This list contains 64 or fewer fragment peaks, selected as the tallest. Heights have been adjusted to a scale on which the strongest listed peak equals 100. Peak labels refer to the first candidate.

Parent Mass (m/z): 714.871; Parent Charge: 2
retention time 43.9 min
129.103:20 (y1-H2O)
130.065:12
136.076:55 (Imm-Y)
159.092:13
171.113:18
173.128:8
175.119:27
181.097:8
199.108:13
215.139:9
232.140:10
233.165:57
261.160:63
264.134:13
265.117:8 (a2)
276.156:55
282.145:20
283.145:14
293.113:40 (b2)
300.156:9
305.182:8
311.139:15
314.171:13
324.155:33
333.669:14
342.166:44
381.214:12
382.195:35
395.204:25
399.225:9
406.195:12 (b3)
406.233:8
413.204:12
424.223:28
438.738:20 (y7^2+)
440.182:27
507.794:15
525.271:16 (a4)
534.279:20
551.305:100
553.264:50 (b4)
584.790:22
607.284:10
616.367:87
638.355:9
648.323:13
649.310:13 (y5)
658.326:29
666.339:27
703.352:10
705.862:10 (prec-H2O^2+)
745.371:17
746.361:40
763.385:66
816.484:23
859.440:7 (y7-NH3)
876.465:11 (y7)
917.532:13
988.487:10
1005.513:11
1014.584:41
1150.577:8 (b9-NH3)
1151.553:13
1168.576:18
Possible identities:
#1 EYLFKVC(+57.02)ARN(+0.98)K - weak
#2 EYLFKVC(+57.02)AR(+0.98)NK - weak
Protein: Titin (TTN, Q8WZ42) | Position in protein: 14483-14493 | Precursor neutral mass: 1427.727 Da

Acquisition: The material is from Homo sapiens. The sample: material: lens fiber cells; extract: urea-insoluble fraction; lens region: outer nucleus. Protease used: trypsin. Fragmentation was carried out by HCD, with Q Exactive as the instrument.